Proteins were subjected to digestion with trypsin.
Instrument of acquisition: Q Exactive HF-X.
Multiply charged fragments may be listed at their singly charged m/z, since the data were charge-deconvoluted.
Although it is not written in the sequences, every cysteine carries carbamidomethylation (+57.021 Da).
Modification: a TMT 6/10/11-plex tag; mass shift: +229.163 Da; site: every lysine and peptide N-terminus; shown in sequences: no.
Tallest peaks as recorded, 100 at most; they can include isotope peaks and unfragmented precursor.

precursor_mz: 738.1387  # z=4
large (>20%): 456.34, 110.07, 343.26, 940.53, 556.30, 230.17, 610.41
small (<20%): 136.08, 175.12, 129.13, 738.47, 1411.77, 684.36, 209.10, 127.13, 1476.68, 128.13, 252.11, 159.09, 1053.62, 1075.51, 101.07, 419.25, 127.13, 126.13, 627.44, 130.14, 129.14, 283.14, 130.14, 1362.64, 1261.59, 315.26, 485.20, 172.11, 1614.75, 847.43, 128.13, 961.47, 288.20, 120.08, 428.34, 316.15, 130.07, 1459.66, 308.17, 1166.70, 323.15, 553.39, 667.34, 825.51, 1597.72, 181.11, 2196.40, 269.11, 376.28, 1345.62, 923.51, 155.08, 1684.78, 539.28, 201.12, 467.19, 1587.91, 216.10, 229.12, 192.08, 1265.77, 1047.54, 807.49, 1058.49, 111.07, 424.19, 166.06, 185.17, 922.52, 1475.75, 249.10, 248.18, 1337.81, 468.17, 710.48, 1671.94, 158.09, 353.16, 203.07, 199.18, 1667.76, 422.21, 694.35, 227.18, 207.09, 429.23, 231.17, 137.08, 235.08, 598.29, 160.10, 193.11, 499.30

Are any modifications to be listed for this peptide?
The answer is no.

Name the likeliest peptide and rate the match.
LLPGQSDLLVAHNTWNNYQHMLR (confidence 0.99)

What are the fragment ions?
101.07 imm. Q
110.07 imm. H
111.07 imm. H+i
126.13 reporter ion
127.13 reporter ion
127.13 reporter ion
128.13 reporter ion
128.13 reporter ion
129.13 reporter ion
129.14 reporter ion
130.14 reporter ion
130.14 reporter ion
136.08 imm. Y
137.08 imm. Y+i
155.08 int(PG)
158.09 y1-NH3
159.09 imm. W
160.10 imm. W+i
175.12 y1
181.11 int(AH-CO)
199.18 int(LL-CO)
201.12 int(DL-CO)
203.07 int(SD)
209.10 int(AH)
216.10 int(QS)
227.18 int(LL)
229.12 int(DL)
230.17 intact tag
231.17 intact tag+i
252.11 int(HN)
269.11 int(HM)
283.14 int(PGQ)
288.20 y2
308.17 int(VAH)
315.26 a1
316.15 int(SDL)
323.15 int(AHN)
343.26 b1
353.16 int(HNT)
419.25 y3
422.21 int(VAHN)
424.19 int(AHNT)
428.34 a2
429.23 int(SDLL)
456.34 b2
485.20 int(PGQSD)
539.28 y4-NH3
553.39 b3
556.30 y4
598.29 int(PGQSDL)
610.41 b4
667.34 y5-NH3
684.36 y5
807.49 b6-H2O
825.51 b6
847.43 y6
922.52 b7-H2O
923.51 b7-NH3
940.53 b7
961.47 y7
1053.62 b8
1058.49 y8-NH3
1075.51 y8
1166.70 b9
1261.59 y9
1265.77 b10
1345.62 y10-NH3
1362.64 y10
1459.66 y11-NH3
1476.68 y11
1587.91 b13
1667.76 y13-NH3
1671.94 b14-NH3
1684.78 y13

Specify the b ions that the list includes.
b1, b2, b3, b4, b6, b7, b8, b9, b10 and b13.